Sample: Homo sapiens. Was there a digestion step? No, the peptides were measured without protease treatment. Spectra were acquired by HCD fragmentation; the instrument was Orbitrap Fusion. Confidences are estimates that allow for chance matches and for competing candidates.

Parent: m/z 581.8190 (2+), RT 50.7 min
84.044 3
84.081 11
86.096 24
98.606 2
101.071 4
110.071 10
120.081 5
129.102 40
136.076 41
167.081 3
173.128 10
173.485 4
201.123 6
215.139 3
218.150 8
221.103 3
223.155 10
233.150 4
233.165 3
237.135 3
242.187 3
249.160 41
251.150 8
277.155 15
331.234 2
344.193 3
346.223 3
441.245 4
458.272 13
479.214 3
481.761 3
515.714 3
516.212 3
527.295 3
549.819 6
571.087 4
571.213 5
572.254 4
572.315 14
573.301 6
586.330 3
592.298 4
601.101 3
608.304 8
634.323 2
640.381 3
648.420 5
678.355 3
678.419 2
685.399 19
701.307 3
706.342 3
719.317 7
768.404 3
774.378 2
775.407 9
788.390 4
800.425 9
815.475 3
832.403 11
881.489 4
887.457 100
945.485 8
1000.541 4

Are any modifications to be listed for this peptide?
Yes, this peptide carries oxidation on M3.

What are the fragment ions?
y2 +KA (218.150), y3 +L (331.234), y6 +SFI (678.419), y7 +H (815.475), y8 2+ +M(ox) (481.761), b2 +SL (201.123), b5 +M(ox)HS (572.254), b6 +F (719.317), b7 +I (832.403), b8 +L (945.485), b6-H2O (701.307), b7-CH4SO (768.404), b8-CH4SO (881.489), a2 (173.128), precursor-CH4SO 2+ (549.819), precursor-NH3 2+ (573.301), immonium K-NH3 (84.081), immonium L/I (86.096), immonium H (110.071), immonium F (120.081)

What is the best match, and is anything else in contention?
{"SLM(ox)HSFILKA": "99%"}
Probable second peptide in the scan: YISDINPRSV/2 at m/z 582.31, with b2 (277.155), y4 (458.272), b4 (479.214), y5 (572.315), b5 (592.298), y6 (685.399), b6 (706.342), y7 (800.425), y8 (887.457), y9 (1000.541)